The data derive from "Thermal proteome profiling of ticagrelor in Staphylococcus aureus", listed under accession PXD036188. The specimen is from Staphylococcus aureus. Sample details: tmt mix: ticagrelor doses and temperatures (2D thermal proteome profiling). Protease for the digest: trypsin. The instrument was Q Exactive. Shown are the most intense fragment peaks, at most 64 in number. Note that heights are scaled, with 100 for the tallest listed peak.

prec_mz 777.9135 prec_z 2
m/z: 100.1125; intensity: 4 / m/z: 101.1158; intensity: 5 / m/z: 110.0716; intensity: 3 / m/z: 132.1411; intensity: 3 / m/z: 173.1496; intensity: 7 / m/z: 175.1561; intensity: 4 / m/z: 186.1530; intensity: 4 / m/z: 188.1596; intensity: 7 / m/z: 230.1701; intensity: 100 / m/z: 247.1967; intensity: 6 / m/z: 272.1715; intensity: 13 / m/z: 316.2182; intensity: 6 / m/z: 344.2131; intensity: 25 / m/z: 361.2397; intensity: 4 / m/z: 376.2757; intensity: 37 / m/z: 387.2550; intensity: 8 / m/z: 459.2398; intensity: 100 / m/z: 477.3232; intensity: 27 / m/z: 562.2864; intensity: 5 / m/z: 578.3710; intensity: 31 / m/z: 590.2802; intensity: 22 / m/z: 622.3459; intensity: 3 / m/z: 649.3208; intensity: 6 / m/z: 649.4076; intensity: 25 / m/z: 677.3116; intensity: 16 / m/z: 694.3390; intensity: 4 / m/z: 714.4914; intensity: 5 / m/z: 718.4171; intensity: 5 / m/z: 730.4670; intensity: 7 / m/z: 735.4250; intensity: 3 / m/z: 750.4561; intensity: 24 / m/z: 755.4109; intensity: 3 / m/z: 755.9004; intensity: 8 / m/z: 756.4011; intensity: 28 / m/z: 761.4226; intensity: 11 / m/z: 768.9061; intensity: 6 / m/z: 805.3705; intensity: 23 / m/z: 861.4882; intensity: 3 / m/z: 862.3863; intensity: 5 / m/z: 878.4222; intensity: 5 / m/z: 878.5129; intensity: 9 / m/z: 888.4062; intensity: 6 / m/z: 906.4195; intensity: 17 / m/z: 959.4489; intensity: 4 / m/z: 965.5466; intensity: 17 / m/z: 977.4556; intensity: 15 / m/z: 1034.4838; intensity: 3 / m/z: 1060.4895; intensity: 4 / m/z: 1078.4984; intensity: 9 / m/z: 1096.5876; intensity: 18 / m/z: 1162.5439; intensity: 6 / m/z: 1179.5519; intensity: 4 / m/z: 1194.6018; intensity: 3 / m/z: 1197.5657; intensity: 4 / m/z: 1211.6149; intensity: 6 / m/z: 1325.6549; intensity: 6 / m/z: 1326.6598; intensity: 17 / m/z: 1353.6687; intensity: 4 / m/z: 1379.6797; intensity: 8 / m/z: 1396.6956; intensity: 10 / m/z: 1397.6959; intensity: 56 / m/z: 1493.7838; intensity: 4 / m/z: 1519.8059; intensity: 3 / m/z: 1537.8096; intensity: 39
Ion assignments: 376.2757 = y1, 477.3232 = y2, 578.3710 = y3, 649.4076 = y4, 750.4561 = y5, 878.5129 = y6, 965.5466 = y7, 1096.5876 = y8, 1211.6149 = y9, 344.2131 = b1, 459.2398 = b2, 590.2802 = b3, 677.3116 = b4, 805.3705 = b5, 906.4195 = b6, 977.4556 = b7, 1078.4984 = b8, 1179.5519 = b9, 861.4882 = y6-NH3, 888.4062 = b6-H2O, 959.4489 = b7-H2O, 1060.4895 = b8-H2O, 316.2182 = a1, 562.2864 = a3, 649.3208 = a4, 878.4222 = a6, 768.9061 = p-H2O(2+), 230.1701 = whole tag
Proposed sequence: (tmt)-NDMSQTATTK(tmt), probability 99%
PTMs: a TMT 6/10/11-plex tag on the N-terminus and a TMT 6/10/11-plex tag on K10; Formula: C58[13C]8H113N15[15N]2O23S; Calculated mass: 1553.8125 Da; Precursor mass error: -0.0 ppm; Explained intensity: 65%; Backbone bonds with an ion: 9 of 9; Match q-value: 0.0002; Stretches of unproven order: none